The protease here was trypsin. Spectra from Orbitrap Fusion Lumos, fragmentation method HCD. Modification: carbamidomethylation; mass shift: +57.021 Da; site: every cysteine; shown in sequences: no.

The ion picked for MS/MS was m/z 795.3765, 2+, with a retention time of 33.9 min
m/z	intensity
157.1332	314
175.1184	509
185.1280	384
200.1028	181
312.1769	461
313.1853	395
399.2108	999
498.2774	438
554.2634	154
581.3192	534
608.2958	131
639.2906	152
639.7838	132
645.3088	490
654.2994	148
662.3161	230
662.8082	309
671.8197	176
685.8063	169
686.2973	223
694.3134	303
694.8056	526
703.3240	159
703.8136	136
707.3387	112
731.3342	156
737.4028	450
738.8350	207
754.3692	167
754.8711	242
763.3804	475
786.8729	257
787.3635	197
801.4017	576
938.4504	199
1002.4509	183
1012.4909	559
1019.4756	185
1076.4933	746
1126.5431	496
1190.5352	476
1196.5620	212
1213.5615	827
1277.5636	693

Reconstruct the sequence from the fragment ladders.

In neutral form, the 2+ precursor at m/z 795.3765 has a mass of 1588.738 Da.

The y-ion series, read from the C-terminus, with a start of 19.018 (water plus a proton):
y1 175.1184: +156.1006 = R
y2 312.1769: +137.0585 = H
y3 399.2108: +87.0339 = S
y4 498.2774: +99.0666 = V
y5 645.3088: +147.0314 = M(+15.99)
y ion 801.4017: +156.0929 = tentatively R, or G + V, order unknown
y ion 1019.4756: +218.0739 = tentatively A + M(+15.99), or M + S, order unknown
y ion 1076.4933: +57.0177 = G
y ion 1190.5352: +114.0419 = N
y ion 1277.5636: +87.0284 = S
From the last y ion up to MH+: 312.18 = a gap, left open

From the N-terminus, the b series, with one proton (1.007) as its origin:
b2 185.1280: +184.1207 = tentatively A + L/I, order unknown
b3 313.1853: +128.0573 = Q

Together the steps give (184.1207 Da)QSNG(218.0739 Da)(156.0929 Da)M[+15.9949]VSHR, with each open stretch written as its mass.

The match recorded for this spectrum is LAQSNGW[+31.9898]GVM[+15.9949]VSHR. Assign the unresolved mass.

184.1207 = LA (calculated 184.121)
218.0739 = W[+31.9898] (calculated 218.069)
156.0929 = GV (calculated 156.090)
The whole peptide comes to 1588.742 Da, against 1588.738 measured.

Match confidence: fairly high
Peak assignments: a2+ (157.1332), y1+ (175.1184), b2+ (185.1280), int. AQ (200.1028), y2+ (312.1769), b3+ (313.1853), y3+ (399.2108), y4+ (498.2774), y11++ (639.2906), y5+ (645.3088), y12-H2O++ (694.3134), y12-NH3++ (694.8056), y7-CH4SO+ (737.4028), y13++ (738.8350), precursor-CH4SO++ (763.3804), y7+ (801.4017), y8-NH3+ (1002.4509), y9-CH4SO+ (1012.4909), y8+ (1019.4756), y9+ (1076.4933), y10-CH4SO+ (1126.5431), y10+ (1190.5352), y11-CH4SO+ (1213.5615), y11+ (1277.5636)